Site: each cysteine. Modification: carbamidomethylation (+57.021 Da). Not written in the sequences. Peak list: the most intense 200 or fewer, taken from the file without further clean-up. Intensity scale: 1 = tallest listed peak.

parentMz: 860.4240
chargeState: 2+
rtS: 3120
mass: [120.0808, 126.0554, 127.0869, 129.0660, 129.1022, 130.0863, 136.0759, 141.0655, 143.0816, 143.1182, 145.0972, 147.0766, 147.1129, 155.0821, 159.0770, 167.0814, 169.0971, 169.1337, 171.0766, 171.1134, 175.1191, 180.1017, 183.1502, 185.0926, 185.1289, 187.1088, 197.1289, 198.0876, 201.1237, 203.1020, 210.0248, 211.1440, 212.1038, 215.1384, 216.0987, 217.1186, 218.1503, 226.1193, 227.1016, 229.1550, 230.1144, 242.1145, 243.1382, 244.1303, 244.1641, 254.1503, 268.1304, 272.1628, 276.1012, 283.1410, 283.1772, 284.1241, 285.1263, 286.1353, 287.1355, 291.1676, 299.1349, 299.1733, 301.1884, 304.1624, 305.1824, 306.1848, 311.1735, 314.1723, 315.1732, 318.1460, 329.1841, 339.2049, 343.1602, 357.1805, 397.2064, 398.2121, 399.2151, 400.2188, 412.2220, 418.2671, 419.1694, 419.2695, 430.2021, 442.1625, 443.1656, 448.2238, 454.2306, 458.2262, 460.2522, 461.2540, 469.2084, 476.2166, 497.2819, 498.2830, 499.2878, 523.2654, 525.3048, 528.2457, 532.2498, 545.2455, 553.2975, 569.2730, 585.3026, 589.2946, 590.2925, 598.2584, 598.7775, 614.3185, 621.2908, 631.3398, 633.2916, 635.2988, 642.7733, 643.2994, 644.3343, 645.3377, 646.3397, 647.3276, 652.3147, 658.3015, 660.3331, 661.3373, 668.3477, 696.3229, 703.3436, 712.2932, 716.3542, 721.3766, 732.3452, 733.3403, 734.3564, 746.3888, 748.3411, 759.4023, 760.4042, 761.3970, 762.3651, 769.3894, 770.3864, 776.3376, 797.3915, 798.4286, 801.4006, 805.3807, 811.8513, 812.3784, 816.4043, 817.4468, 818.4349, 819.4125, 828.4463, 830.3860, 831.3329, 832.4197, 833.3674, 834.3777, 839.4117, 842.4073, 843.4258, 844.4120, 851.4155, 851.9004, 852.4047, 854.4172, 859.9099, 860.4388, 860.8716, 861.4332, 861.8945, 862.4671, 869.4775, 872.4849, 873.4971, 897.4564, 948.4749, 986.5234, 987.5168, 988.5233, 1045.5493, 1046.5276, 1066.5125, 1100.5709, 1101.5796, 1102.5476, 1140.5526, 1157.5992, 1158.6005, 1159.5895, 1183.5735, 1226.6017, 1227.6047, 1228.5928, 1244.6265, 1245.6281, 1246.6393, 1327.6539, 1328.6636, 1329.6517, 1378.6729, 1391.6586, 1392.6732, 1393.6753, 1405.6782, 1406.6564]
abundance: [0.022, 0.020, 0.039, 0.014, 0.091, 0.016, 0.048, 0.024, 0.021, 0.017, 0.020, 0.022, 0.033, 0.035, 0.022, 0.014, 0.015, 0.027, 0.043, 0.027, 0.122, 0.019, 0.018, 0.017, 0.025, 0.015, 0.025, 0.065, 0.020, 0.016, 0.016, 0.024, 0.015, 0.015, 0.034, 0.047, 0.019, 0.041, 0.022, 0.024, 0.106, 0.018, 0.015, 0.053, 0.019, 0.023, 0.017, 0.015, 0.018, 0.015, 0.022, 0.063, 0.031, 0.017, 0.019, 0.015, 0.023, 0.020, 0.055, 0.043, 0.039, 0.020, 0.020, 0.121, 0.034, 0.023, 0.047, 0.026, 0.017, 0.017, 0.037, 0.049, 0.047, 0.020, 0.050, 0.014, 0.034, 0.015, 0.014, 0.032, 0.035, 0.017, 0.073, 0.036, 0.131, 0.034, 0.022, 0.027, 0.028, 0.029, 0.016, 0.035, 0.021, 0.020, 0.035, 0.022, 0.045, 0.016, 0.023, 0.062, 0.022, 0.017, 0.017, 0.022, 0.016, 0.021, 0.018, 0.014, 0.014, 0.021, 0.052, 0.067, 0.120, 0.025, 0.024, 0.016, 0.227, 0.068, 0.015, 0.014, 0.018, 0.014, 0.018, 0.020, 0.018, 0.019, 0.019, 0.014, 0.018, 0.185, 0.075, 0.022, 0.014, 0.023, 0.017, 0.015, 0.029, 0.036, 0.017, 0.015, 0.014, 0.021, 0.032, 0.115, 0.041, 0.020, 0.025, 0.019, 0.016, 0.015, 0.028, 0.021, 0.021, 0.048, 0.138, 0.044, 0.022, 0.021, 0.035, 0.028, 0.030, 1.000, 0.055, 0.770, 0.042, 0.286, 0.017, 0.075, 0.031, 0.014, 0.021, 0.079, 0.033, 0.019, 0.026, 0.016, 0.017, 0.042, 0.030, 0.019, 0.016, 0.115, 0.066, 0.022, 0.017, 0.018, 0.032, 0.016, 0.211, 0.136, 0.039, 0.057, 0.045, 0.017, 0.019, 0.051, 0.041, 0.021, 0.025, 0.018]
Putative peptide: GTGLM(+15.99)SGNNIVAEGVER [0.99]
Mods: oxidation on M5 | Calculated monoisotopic mass: 1718.8257 Da | Backbone bonds with an ion: 14 of 16 | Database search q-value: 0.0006 | Precursor neutral mass: 1718.833 Da | Residues whose order the peaks leave open: G1-T2, G14-V15
Fragment matches: y6+ = 660.3331, y12+ = 1244.6265, y7+ = 759.4023, y12+ isotope = 1245.6281, y4+ = 460.2522, y1+ = 175.1191, y11+ = 1157.5992, y9+ = 986.5234, y8+ = 872.4849, y7+ isotope = 760.4042, y6+ isotope = 661.3373, y11+ isotope = 1158.6005, b3-H2O+ = 198.0876, y5+ = 589.2946, a4+ = 301.1884, y13+ = 1391.6586, b5-CH4SO+ = 412.2220, b4+ = 329.1841, y2+ = 304.1624, y10+ = 1100.5709, y13+ isotope = 1392.6732, y12+ 2nd isotope = 1246.6393, y4+ isotope = 461.2540, b3+ = 216.0987, y12-NH3+ = 1227.6047, y10+ isotope = 1101.5796, b5+ = 476.2166, b2-H2O+ = 141.0655, internal TGL-H2O = 254.1503, y5+ isotope = 590.2925, b2+ = 159.0770, prec-H2O++ = 851.4155, b6-H2O+ = 545.2455, y6-NH3+ = 643.2994, y13+ 2nd isotope = 1393.6753, b4-H2O+ = 311.1735, y2-NH3+ = 287.1355, a5+ = 448.2238, internal VAEG = 357.1805, b9-NH3+ = 831.3329, internal TGL = 272.1628

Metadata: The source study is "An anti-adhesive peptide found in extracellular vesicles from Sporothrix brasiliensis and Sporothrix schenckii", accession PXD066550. The biological material was derived from Sporothrix sp. The sample was digested using trypsin. Acquisition details: instrument Orbitrap Exploris 480, fragmentation HCD.